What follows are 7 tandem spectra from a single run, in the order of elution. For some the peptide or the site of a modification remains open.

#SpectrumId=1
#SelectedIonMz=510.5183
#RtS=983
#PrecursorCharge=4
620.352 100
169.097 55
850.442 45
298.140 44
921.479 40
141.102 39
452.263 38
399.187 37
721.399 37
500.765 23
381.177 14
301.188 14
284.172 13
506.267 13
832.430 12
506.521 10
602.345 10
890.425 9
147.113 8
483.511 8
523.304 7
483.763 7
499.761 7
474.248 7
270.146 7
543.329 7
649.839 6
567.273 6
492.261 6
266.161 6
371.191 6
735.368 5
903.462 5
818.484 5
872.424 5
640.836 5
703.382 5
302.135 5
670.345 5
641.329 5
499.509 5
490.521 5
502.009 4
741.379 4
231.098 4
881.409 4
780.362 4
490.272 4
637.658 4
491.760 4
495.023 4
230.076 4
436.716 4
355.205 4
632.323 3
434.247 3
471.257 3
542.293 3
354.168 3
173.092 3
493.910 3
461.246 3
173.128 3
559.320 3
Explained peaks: -
Best candidate: not identified
Precursor neutral mass: 2038.044 Da

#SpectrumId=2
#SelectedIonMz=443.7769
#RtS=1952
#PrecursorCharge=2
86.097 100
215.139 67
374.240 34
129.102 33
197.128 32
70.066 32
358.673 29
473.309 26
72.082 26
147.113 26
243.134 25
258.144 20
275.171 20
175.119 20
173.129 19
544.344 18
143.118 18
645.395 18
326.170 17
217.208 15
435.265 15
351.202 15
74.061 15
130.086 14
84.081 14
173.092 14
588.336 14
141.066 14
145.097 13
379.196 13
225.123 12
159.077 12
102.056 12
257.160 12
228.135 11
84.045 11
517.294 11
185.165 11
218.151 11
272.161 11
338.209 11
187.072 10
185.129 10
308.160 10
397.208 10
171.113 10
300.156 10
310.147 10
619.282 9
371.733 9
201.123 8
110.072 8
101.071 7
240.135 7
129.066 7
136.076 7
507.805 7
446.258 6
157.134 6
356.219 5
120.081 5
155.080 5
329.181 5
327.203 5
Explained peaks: -
Best candidate: no reliable match
Precursor neutral mass: 885.539 Da

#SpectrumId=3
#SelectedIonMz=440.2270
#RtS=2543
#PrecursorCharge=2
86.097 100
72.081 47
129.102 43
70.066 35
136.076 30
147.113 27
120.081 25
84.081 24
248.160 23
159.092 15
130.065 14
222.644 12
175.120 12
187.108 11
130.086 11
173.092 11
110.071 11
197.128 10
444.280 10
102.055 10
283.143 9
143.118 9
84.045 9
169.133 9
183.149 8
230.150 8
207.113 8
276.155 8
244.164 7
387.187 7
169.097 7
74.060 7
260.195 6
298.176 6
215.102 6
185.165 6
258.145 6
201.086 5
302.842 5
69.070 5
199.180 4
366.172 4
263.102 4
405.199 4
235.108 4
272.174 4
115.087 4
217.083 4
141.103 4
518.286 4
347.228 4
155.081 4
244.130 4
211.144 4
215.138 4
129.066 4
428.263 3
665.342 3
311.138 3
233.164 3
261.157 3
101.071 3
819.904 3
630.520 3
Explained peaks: 72.081: imm. V, 84.045: imm. E-H2O, 84.081: imm. K-NH3, 86.097: imm. L/I, 102.055: imm. E, 120.081: imm. F, 129.102: y_1-H2O, 130.086: y_1-NH3, 147.113: y_1, 187.108: a_2, 215.102: b_2, 258.145: y_2-H2O, 276.155: y_2, 387.187: y_3-H2O, 405.199: y_3, 518.286: y_4, 665.342: y_5
Best candidate: VDFIEEK
Probability: 0.85
Theoretical neutral mass: 878.4385 Da; Backbone bonds with an ion: 5 of 6; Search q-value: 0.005; Precursor neutral mass: 878.439 Da

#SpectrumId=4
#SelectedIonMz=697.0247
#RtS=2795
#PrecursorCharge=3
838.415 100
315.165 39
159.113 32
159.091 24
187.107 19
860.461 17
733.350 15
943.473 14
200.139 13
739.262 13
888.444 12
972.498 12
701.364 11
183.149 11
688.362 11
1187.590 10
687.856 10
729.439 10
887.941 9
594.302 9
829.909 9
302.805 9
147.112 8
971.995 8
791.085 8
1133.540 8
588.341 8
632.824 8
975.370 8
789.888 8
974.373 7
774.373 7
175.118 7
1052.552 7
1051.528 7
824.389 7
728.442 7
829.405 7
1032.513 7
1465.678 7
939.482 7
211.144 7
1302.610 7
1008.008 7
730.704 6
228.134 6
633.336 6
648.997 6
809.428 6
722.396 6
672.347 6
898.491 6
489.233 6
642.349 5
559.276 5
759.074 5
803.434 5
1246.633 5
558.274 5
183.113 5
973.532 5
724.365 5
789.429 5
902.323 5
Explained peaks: -
Best candidate: no peptide assigned
Precursor neutral mass: 2088.052 Da

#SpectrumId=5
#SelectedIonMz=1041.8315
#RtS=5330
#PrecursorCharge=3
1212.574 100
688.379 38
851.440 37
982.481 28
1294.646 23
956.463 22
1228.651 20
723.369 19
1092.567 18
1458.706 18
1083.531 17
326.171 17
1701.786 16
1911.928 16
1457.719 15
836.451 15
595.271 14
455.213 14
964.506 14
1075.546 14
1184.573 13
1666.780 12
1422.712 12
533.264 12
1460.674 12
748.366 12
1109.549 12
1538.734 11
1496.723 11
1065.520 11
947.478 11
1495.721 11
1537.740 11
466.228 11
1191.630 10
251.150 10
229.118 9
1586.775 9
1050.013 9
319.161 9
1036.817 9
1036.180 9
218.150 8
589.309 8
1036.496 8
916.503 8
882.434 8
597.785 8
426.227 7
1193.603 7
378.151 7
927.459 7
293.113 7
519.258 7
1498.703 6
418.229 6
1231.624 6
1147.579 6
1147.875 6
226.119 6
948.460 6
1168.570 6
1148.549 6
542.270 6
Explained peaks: -
Best candidate: unidentified
Precursor neutral mass: 3122.473 Da

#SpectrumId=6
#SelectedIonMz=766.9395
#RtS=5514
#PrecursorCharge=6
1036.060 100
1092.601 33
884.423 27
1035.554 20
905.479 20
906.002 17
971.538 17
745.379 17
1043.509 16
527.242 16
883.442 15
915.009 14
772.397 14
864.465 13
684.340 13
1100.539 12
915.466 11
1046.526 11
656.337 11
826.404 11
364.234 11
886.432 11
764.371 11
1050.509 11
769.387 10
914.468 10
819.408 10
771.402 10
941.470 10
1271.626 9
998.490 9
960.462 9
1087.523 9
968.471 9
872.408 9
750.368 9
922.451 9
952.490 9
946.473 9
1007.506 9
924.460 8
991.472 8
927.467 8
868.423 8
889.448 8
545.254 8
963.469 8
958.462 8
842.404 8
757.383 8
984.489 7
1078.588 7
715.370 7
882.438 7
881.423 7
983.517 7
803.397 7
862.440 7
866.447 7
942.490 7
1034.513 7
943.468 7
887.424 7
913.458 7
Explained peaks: -
Best candidate: unidentified
Precursor neutral mass: 4595.593 Da

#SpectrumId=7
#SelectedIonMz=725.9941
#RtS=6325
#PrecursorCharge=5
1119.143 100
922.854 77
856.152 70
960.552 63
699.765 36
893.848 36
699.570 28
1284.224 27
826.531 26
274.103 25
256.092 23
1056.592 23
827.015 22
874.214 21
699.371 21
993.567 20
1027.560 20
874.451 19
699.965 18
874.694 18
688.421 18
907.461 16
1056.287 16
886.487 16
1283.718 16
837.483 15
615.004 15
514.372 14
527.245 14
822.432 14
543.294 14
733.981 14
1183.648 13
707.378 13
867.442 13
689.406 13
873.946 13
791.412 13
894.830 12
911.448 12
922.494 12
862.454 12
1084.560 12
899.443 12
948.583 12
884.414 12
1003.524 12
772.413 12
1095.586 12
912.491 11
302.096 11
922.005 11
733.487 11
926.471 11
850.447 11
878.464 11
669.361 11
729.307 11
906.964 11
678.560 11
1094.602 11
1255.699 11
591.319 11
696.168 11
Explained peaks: 256.092: b_3-H2O, 274.103: b_3, 302.096: internal-DAD, 514.372: y_4, 729.307: b_8-H2O, 856.152: y_22+++, 893.848: y_23+++, 922.854: y_24+++, 948.583: y_15++, 960.552: y_25+++, 993.567: y_26+++, 1094.602: y_29+++, 1119.143: y_18++, 1283.718: y_22++, 1284.224: y_22++ M+1
Best candidate: ASDADSTVLSIGGSKPEDMLWFHRALTLLIILR
Probability: 0.90
Theoretical neutral mass: 3624.9338 Da; Backbone bonds with an ion: 10 of 32; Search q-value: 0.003; Precursor neutral mass: 3624.934 Da

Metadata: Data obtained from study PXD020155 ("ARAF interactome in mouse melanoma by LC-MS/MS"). Species of origin: Mus musculus. Conditions of this sample: strain: NRAS-mutated mouse melanoma cells; material: cultured melanoma cells; medium: HAM F-12 with 10% fetal bovine serum; extract: anti-ARAF immunoprecipitation, on-bead tryptic digest. Proteins were cut into peptides with trypsin. Note that the data were acquired on Q Exactive HF-X with HCD fragmentation.